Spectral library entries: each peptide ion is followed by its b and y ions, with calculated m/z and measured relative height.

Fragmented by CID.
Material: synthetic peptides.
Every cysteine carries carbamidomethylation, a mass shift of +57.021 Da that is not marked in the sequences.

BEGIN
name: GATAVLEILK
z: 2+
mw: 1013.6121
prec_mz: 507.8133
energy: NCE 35
  230.114 / 11 b3
  260.197 / 11 y2
  301.151 / 22 b4
  373.281 / 22 y3
  400.219 / 67 b5
  443.784 / 100 y8²⁺
  502.324 / 44 y4
  615.408 / 100 y5
  714.476 / 78 y6
  755.430 / 22 b8
  785.513 / 33 y7
  868.514 / 44 b9
  886.561 / 11 y8
END

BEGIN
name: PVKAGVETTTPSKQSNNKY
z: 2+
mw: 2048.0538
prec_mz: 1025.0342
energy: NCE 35
  325.223 / 3 b3
  396.261 / 5 b4
  424.219 / 2 y3
  453.282 / 1 b5
  538.262 / 3 y4
  552.350 / 12 b6
  625.294 / 7 y5
  681.393 / 14 b7
  753.353 / 5 y6
  756.407 / 3 b15²⁺
  782.441 / 10 b8
  813.428 / 4 b16²⁺
  827.408 / 4 y15²⁺
  862.926 / 7 y16²⁺
  870.450 / 16 b17²⁺
  881.448 / 4 y7
  883.488 / 13 b9
  926.974 / 39 y17²⁺
  934.497 / 100 b18²⁺
  968.480 / 6 y8
  976.508 / 9 y18²⁺
  984.536 / 42 b10
  1065.532 / 54 y9
  1166.580 / 17 y10
  1168.621 / 7 b12
  1267.628 / 11 y11
  1296.716 / 11 b13
  1368.675 / 23 y12
  1424.774 / 7 b14
  1497.718 / 17 y13
  1511.806 / 3 b15
  1596.786 / 4 y14
  1625.849 / 4 b16
  1653.808 / 10 y15
  1724.845 / 10 y16
  1739.892 / 2 b17
END

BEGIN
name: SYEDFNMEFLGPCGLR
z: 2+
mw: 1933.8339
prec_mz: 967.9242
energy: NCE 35
  345.224 / 3 y3
  495.172 / 2 b4
  602.308 / 32 y5
  642.241 / 4 b5
  659.329 / 100 y6
  756.284 / 4 b6
  772.413 / 31 y7
  778.355 / 2 y13²⁺
  842.877 / 6 y14²⁺
  887.324 / 8 b7
  919.482 / 35 y8
  924.408 / 5 y15²⁺
  1016.367 / 7 b8
  1048.524 / 22 y9
  1163.435 / 7 b9
  1179.565 / 10 y10
  1276.519 / 28 b10
  1293.608 / 12 y11
  1333.541 / 12 b11
  1440.676 / 3 y12
  1555.703 / 3 y13
  1590.624 / 3 b13
  1760.729 / 3 b15
END

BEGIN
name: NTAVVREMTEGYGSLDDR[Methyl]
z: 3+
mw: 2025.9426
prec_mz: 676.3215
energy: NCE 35
  216.098 / 10 b2
  287.135 / 9 b3
  304.162 / 37 y2
  310.156 / 3 y5²⁺
  321.190 / 1 b6²⁺
  338.667 / 1 y6²⁺
  386.203 / 12 b4
  419.188 / 47 y3
  420.198 / 18 y7²⁺
  448.709 / 14 y8²⁺
  451.232 / 5 b8²⁺
  485.272 / 5 b5
  501.755 / 11 b9²⁺
  513.230 / 10 y9²⁺
  532.273 / 32 y4
  563.754 / 7 y10²⁺
  566.277 / 22 b10²⁺
  594.788 / 56 b11²⁺
  619.305 / 51 y5
  629.274 / 4 y11²⁺
  641.373 / 10 b6
  676.326 / 1 y6
  693.796 / 2 y12²⁺
  704.830 / 63 b13²⁺
  748.346 / 32 b14²⁺
  770.416 / 8 b7
  771.846 / 9 y13²⁺
  804.888 / 13 b15²⁺
  821.380 / 58 y14²⁺
  839.389 / 33 y7
  862.401 / 22 b16²⁺
  870.915 / 58 y15²⁺
  896.411 / 32 y8
  901.456 / 19 b8
  906.433 / 100 y16²⁺
  919.915 / 11 b17²⁺
  956.957 / 3 y17²⁺
  1002.504 / 9 b9
  1025.453 / 7 y9
  1126.501 / 5 y10
  1131.546 / 9 b10
  1188.568 / 19 b11
END

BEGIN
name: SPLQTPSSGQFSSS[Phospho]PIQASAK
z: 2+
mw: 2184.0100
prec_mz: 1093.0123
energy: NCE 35
  376.219 / 11 y4
  426.235 / 24 b4
  504.278 / 9 y5
  527.282 / 36 b5
  528.242 / 4 y10²⁺
  601.776 / 2 y11²⁺
  617.362 / 4 y6
  624.335 / 4 b6
  665.806 / 4 y12²⁺
  694.316 / 7 y13²⁺
  711.367 / 6 b7
  714.414 / 68 y7
  737.832 / 2 y14²⁺
  781.348 / 6 y15²⁺
  798.399 / 16 b8
  829.875 / 38 y16²⁺
  855.421 / 6 b9
  880.399 / 17 y17²⁺
  881.413 / 20 y8
  944.428 / 14 y18²⁺
  968.445 / 26 y9
  983.479 / 21 b10
  1000.970 / 35 y19²⁺
  1049.496 / 18 y20²⁺
  1055.477 / 38 y10
  1130.548 / 15 b11
  1202.545 / 17 y11
  1217.580 / 11 b12
  1304.612 / 7 b13
  1330.604 / 3 y12
  1387.625 / 24 y13
  1471.610 / 6 b14
  1474.657 / 12 y14
  1561.689 / 23 y15
  1658.742 / 100 y16
  1681.747 / 6 b16
  1759.790 / 27 y17
  1809.806 / 7 b17
  1880.843 / 5 b18
  1967.875 / 3 b19
END

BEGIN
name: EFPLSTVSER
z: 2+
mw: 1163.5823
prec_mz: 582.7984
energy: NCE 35
  277.118 / 6 b2
  304.162 / 3 y2
  391.194 / 19 y3
  444.743 / 100 y8²⁺
  487.255 / 2 b4
  490.262 / 10 y4
  518.277 / 1 y9²⁺
  574.287 / 25 b5
  591.310 / 13 y5
  678.342 / 20 y6
  774.403 / 2 b7
  791.426 / 3 y7
  888.479 / 28 y8
END

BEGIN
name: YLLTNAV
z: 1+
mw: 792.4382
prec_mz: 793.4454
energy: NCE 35
  277.155 / 5 b2
  303.166 / 1 y3
  390.239 / 5 b3
  404.214 / 17 y4
  491.286 / 13 b4
  517.298 / 18 y5
  605.329 / 21 b5
  630.382 / 2 y6
  676.366 / 100 b6
END